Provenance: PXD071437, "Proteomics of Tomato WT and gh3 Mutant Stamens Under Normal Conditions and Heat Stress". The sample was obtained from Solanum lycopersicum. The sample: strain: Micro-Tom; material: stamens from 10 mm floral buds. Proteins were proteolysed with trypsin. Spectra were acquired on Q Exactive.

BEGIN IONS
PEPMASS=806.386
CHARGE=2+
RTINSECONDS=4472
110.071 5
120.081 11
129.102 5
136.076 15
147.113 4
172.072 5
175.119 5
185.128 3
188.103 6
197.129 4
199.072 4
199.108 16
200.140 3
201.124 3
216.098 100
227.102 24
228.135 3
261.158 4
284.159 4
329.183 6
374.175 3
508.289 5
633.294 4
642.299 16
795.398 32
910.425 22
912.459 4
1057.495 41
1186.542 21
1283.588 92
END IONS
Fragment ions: 216.098 is b2, 1283.588 is y11, 1057.495 is y9, 795.398 is y7, 227.102 is int(PE), 910.425 is y8, 1186.542 is y10, 199.108 is int(PE-CO), 642.299 is y11 2+, 120.081 is imm(F), 188.103 is a2, 329.183 is b3, 508.289 is y4, 175.119 is y1, 199.072 is b2-NH3, 633.294 is y11-H2O 2+, 200.140 is int(NL-CO), 228.135 is int(NL)
First choice: TNLPEFDGTEFSVR
ID confidence: 99%
Alternatives: none
Share of listed intensity explained: 88% | Cleavages seen: 8 of 13 | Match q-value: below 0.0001 | Taxon: Solanum lycopersicum